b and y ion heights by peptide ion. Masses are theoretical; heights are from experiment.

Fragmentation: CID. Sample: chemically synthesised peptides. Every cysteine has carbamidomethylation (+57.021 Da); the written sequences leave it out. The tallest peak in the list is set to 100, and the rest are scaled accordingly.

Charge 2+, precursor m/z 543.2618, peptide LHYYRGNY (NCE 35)
904.442,5 b7
835.373,100 y6
733.378,1 b5
672.310,21 y5
509.247,2 y4
486.720,54 y7^2
452.725,20 b7^2
414.214,17 b3
395.703,2 b6^2
251.150,51 b2
182.081,5 y1

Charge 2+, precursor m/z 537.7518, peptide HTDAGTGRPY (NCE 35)
937.437,58 y9
893.422,2 b9
836.390,100 y8
796.370,13 b8
721.363,60 y7
650.326,25 y6
593.304,2 y5
583.247,5 b6
492.257,10 y4
482.199,4 b5
447.215,24 b9^2
435.235,5 y3
425.178,8 b4
418.698,3 y8^2
398.688,13 b8^2
354.141,17 b3
292.127,11 b6^2
279.134,22 y2
239.114,51 b2

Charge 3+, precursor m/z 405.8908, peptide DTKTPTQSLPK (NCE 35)
644.325,6 b6
572.340,31 y5
550.819,6 y10^2
543.277,3 b5
500.295,100 y9^2
446.225,3 b4
444.282,37 y4
436.248,3 y8^2
386.695,17 b7^2
385.724,9 y7^2
357.250,6 y3
322.666,17 b6^2
286.674,11 y5^2
244.166,11 y2
217.082,31 b2

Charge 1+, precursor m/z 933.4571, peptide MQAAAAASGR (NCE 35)
802.417,22 y9
759.345,14 b9
702.324,33 b8
674.358,75 y8
615.292,52 b7
603.321,75 y7
544.255,100 b6
532.284,48 y6
473.218,41 b5
461.247,39 y5
402.181,32 b4
390.210,35 y4
331.143,39 b3
319.172,22 y3
260.106,4 b2

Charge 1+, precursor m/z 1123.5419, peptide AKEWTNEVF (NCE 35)
1052.505,2 y8
958.463,100 b8
924.410,1 y7
859.394,22 b7
795.367,7 y6
730.352,7 b6
616.309,6 b5
609.288,2 y5
515.261,6 b4

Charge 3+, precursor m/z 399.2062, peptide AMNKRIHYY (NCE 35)
562.787,32 y8^2
507.769,100 b8^2
497.267,32 y7^2
440.245,2 y6^2
426.237,97 b7^2
376.198,5 y5^2
345.145,23 y2
203.085,2 b2
182.081,13 y1

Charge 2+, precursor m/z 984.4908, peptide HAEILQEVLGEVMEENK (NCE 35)
1830.915,4 y16
1821.869,3 b16
1759.878,21 y15
1707.826,11 b15
1630.836,17 y14
1578.783,12 b14
1517.752,35 y13
1449.741,15 b13
1404.667,27 y12
1318.700,31 b12
1276.609,34 y11
1219.632,32 b11
1147.566,33 y10
1090.589,13 b10
1048.498,51 y9
1033.568,71 b9
935.414,100 y8
920.484,60 b8
911.438,2 b16^2
880.443,2 y15^2
878.392,14 y7
854.417,4 b15^2
821.415,31 b7
789.895,3 b14^2
749.350,27 y6
725.374,1 b13^2
692.373,19 b6
659.854,1 b12^2
650.281,26 y5
610.320,2 b11^2
564.314,18 b5
545.798,3 b10^2
519.241,12 y4
517.287,1 b9^2
460.745,1 b8^2
451.230,15 b4
390.198,6 y3
338.146,7 b3

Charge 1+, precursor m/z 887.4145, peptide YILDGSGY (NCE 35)
724.351,4 y7
706.341,72 b7
649.319,46 b6
611.267,100 y6
562.287,15 b5
505.266,47 b4
498.183,43 y5
390.239,6 b3
383.156,7 y4
326.135,4 y3
277.155,15 b2

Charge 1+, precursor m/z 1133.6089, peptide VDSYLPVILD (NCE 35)
1000.571,75 b9
919.513,2 y8
887.487,100 b8
832.482,10 y7
774.403,29 b7
675.335,1 b6
669.418,9 y6
578.282,8 b5
556.334,59 y5
360.213,2 y3